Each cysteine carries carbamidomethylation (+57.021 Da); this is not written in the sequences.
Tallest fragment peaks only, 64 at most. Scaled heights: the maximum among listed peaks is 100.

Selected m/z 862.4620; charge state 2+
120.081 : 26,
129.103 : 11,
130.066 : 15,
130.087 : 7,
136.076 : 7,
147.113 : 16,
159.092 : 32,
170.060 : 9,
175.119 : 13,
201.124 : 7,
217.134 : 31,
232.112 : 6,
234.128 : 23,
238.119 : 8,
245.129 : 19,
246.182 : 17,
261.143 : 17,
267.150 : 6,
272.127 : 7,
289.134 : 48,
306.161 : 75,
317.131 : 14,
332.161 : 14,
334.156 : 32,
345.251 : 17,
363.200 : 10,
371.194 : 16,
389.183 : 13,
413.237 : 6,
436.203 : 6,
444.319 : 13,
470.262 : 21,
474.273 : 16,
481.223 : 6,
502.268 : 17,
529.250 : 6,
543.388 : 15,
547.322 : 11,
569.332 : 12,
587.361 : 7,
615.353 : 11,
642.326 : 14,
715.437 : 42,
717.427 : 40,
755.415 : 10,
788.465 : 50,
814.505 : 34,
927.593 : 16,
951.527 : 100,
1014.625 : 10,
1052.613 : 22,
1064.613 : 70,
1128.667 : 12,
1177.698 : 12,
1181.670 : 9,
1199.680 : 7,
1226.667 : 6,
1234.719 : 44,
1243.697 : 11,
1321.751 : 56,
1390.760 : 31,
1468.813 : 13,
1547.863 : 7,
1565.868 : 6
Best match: WFFDNSLVGDVVVVK
Reliability: 0.90
Formula: C83H122N18O22
Calculated monoisotopic mass: 1722.8981 Da
Precursor error: +6.6 ppm
Protein's organism: Streptomyces rimosus
Precursor neutral mass: 1722.909 Da
Stretches of unproven order: W1-F2, G9-D10
Labelled peaks:
- y1, 147.11
- y2, 246.18
- y3, 345.25
- y4, 444.32
- y5, 543.39
- y7, 715.44
- y8, 814.51
- y9, 927.59
- y10, 1014.63
- y11, 1128.67
- y12, 1243.70
- y13, 1390.76
- b2, 334.16
- b3, 481.22
- y1-H2O, 129.10
- y1-NH3, 130.09
- y12-NH3, 1226.67
- a2, 306.16
- int(VGD), 272.13
- int(VGDV), 371.19
- int(DVVV), 413.24
- imm. F, 120.08
- imm. W, 159.09

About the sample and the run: This sample is of Streptomyces rimosus subsp. rimosus origin. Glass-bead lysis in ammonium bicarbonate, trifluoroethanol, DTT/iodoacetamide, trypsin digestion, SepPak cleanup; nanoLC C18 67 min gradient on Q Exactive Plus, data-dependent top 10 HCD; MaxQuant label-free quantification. Experimental condition: material: cells. Digestion was done with trypsin. These are deconvoluted peaks, so an ion of higher charge, the precursor included, can appear at its 1+ m/z.